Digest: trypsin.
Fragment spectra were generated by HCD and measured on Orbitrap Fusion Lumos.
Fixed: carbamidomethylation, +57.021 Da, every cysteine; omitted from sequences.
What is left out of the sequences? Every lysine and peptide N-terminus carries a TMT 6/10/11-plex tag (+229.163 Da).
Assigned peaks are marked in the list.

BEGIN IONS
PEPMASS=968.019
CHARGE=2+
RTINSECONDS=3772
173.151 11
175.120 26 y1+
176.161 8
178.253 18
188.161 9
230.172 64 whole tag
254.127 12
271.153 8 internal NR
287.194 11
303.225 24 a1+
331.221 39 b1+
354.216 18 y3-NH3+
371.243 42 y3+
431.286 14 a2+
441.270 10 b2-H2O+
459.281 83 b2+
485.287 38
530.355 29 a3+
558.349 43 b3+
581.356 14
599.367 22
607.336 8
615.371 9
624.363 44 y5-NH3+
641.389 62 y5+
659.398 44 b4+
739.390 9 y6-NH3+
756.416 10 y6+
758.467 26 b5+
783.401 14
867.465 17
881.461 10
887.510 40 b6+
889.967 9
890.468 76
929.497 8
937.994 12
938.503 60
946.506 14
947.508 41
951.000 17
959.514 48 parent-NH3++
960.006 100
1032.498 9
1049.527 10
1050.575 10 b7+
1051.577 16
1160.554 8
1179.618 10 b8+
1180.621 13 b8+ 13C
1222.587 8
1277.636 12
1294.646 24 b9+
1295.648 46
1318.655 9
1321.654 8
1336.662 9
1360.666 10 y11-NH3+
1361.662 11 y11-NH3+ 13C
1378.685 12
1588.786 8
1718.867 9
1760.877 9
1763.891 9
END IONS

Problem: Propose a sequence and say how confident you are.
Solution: TQVTVEYEDNRPVR - 0.99

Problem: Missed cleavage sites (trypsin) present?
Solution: There are none.

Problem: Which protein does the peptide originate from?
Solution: S-adenosylmethionine synthase (metK, B8FSB9), residues 178 to 191.

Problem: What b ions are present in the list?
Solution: b1, b2, b3, b4, b5, b6, b7, b8 and b9.

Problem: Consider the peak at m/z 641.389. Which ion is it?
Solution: The ion at m/z 641.389 is y5+, corresponding to the last 5 residues (NRPVR), charge 1+.